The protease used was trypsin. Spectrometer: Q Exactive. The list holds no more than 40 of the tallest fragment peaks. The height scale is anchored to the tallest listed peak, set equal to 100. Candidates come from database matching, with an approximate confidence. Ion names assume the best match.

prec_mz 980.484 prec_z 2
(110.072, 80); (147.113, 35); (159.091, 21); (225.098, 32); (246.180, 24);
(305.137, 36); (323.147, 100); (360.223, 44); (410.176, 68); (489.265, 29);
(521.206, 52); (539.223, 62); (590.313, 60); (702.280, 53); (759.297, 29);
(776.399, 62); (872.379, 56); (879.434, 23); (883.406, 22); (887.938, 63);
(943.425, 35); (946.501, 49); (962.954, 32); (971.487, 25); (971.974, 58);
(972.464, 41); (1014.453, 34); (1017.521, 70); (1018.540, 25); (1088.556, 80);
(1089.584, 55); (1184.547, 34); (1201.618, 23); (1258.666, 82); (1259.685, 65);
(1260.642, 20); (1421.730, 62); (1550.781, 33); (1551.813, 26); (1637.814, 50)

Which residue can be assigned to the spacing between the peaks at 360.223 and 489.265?
The match is glutamate (E): gap 129.042, residue mass 129.043.

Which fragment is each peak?
y1 (147.113), y2 (246.180), y3 (360.223), y4 (489.265), y5 (590.313), y6 (776.399), y8 (946.501), y9 (1017.521), y10 (1088.556), y12 (1258.666), y13 (1421.730), y14 (1550.781), y15 (1637.814), y16^2 (887.938), b3 (323.147), b4 (410.176), b5 (539.223), b6 (702.280), b7 (759.297), b8 (872.379), b9 (943.425), b10 (1014.453), b12 (1184.547), y16-NH3^2 (879.434), b3-H2O (305.137), b5-H2O (521.206), p-H2O^2 (971.487), p-NH3^2 (971.974), int HS (225.098), imm H (110.072), imm W (159.091)

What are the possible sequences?
* ANHSEYGLAAGLWTENVK 0.99

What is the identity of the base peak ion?
The ion b3 accounts for m/z 323.147: the first 3 residues (ANH), charge 1+.